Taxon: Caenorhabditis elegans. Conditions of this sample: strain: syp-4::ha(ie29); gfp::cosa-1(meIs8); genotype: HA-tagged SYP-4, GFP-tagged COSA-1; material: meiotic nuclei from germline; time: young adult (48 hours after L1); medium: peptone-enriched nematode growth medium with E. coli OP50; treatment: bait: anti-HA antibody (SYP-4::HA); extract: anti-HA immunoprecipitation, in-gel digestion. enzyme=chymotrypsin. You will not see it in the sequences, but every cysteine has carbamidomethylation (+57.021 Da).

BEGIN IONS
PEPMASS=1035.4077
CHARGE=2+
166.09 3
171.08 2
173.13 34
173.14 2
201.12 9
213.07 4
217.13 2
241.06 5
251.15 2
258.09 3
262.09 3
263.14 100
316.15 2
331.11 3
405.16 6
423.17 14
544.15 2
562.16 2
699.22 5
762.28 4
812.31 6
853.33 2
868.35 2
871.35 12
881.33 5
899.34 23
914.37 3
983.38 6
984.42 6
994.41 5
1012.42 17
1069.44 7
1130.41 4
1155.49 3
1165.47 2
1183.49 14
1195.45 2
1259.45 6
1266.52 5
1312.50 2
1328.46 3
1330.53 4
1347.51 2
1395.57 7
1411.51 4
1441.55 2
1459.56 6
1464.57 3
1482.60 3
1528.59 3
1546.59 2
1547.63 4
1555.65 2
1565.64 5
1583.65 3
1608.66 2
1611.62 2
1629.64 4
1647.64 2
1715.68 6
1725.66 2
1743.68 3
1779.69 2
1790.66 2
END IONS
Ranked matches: {"TVDDDTDHLGNM(+15.99)ESTCPF": 0.99}
Chemical formula: C83H124N22O36S2
Monoisotopic mass: 2068.7990 Da
Matched intensity: 76%
Bonds covered: 13 of 17
Protein's organism: Caenorhabditis elegans
Observed mass: 2068.801 Da
Peptide ends: one end was not made by the enzyme
Marked peaks: 166.09 -> y1; 173.13 -> a2; 201.12 -> b2; 251.15 -> int HL; 258.09 -> int CP; 262.09 -> int NM(+15.99); 263.14 -> y2; 316.15 -> b3; 405.16 -> y3-H2O; 423.17 -> y3; 762.28 -> b7; 871.35 -> a8; 881.33 -> b8-H2O; 899.34 -> b8; 984.42 -> a9; 994.41 -> b9-H2O; 1012.42 -> b9; 1069.44 -> b10; 1155.49 -> a11; 1165.47 -> b11-H2O; 1183.49 -> b11; 1266.52 -> b12-CH4SO; 1330.53 -> b12; 1395.57 -> b13-CH4SO; 1441.55 -> b13-H2O; 1459.56 -> b13; 1482.60 -> b14-CH4SO; 1528.59 -> b14-H2O; 1546.59 -> b14; 1583.65 -> b15-CH4SO; 1629.64 -> b15-H2O; 1647.64 -> b15; 1743.68 -> b16-CH4SO; 1790.66 -> b16-NH3